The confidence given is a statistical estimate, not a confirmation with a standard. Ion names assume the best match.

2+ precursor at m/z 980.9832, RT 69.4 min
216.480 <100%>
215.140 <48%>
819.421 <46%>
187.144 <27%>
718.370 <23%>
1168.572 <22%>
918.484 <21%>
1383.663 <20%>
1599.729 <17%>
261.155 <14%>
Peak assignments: 261.155 y2 | 718.370 y6 | 819.421 y7 | 918.484 y8 | 1168.572 y10 | 1383.663 y12 | 1599.729 y14 | 215.140 b2 | 187.144 a2
Suggested sequence: TLFSENTSYVTSQELNK [0.99]
PTMs: none
Elemental formula: C85H133N21O32
Calculated monoisotopic mass: 1959.9426 Da
Explained intensity: 71%
Cleavages seen: 8 of 16
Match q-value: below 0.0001
From protein: Cell wall-active antibiotics response LiaF-like C-terminal domain-containing protein (IGS65_009175, A0AAX1K3A8)
Residues: 126-142
Organism: Streptococcus mutans
Observed mass: 1959.952 Da
Residues whose order the peaks leave open: T1-L2, S4-E5, N6-T7, S8-Y9, S12-L15, N16-K17

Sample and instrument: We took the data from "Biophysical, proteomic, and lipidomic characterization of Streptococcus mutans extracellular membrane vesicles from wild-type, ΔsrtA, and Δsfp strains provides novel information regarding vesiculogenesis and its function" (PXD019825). Biological source: Streptococcus mutans serotype C. Proteolysis was carried out with trypsin. Acquired on Q Exactive HF.